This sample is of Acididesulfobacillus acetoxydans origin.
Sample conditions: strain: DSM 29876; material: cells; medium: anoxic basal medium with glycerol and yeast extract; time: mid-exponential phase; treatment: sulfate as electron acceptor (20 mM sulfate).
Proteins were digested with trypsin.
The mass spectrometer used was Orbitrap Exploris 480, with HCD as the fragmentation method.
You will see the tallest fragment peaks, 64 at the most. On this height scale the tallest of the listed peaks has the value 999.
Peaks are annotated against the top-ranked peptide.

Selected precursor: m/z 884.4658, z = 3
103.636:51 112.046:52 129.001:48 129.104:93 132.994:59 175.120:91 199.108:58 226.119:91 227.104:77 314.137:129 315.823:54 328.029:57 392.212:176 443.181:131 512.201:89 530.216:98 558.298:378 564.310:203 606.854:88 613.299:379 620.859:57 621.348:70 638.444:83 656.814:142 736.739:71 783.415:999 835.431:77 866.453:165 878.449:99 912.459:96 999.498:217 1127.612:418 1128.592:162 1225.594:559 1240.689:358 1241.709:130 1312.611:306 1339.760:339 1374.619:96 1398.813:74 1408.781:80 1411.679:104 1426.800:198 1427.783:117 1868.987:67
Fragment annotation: 175.120 (y1 +R) | 558.298 (y5) | 783.415 (y7 +PQ) | 392.212 (y7++) | 912.459 (y8 +E) | 999.498 (y9 +S) | 1225.594 (y11 +PE) | 613.299 (y11++) | 1312.611 (y12 +S) | 656.814 (y12++) | 1411.679 (y13 +V) | 638.444 (b6) | 1127.612 (b11) | 564.310 (b11++) | 1240.689 (b12 +I) | 620.859 (b12++) | 1339.760 (b13 +V) | 1426.800 (b14 +S) | 1868.987 (b18) | 1408.781 (b14-H2O) | 878.449 (p-H2O+++) | 199.108 (int. PE-CO) | 226.119 (int. PQ) | 227.104 (int. PE) | 314.137 (int. SPE) | 443.181 (int. PESE)
Proposed peptide: VRVGILSTGDEIVSPESEPQPAQSR - 90%
Modified residues: none; Monoisotopic mass: 2650.3562 Da; Matched intensity: 78%; Backbone bonds with an ion: 10 of 24; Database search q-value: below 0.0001; Source protein: Molybdopterin molybdenumtransferase (DEACI_1416, A0A8S0W2W8); Measured neutral mass: 2650.376 Da; Order not fixed by the main ion series: V1-L6, S7-E11, P15-E16, P19-Q20, P21-S24